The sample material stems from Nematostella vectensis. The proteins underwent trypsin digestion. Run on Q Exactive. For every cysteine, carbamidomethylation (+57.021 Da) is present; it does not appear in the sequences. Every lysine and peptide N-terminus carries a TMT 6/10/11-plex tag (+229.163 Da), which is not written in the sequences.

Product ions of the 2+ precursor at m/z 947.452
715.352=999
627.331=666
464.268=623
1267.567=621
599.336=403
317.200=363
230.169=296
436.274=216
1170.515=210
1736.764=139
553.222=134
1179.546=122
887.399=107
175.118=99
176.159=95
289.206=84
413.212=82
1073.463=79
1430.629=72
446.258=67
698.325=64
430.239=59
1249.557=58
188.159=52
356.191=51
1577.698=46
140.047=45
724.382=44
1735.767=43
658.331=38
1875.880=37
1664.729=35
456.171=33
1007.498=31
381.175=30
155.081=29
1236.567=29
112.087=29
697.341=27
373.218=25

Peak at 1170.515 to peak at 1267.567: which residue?
A residue mass of 97.053, that of proline (P), matches the observed gap of 97.052.

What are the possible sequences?
- SFYPPGEGDGPMGPTR: confident, 99%

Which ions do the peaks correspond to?
- Imm-R-NH3, 112.087
- internal-PG, 155.081
- y1, 175.118
- cleaved tag, 230.169
- a1, 289.206
- b1, 317.200
- y3-NH3, 356.191
- y3, 373.218
- internal-PPGE, 381.175
- y4-NH3, 413.212
- y4, 430.239
- a2, 436.274
- b2-H2O, 446.258
- internal-PGEGD, 456.171
- b2, 464.268
- internal-PPGEGD, 553.222
- a3, 599.336
- b3, 627.331
- y6, 658.331
- y7-H2O, 697.341
- y7-NH3, 698.325
- y7, 715.352
- b4, 724.382
- y9, 887.399
- b7, 1007.498
- y11, 1073.463
- y12, 1170.515
- b9, 1179.546
- b10, 1236.567
- y13-H2O, 1249.557
- y13, 1267.567
- y14, 1430.629
- y15, 1577.698

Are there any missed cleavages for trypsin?
Missed sites: 0.

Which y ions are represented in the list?
y1, y3, y4, y6, y7, y9, y11, y12, y13, y14 and y15.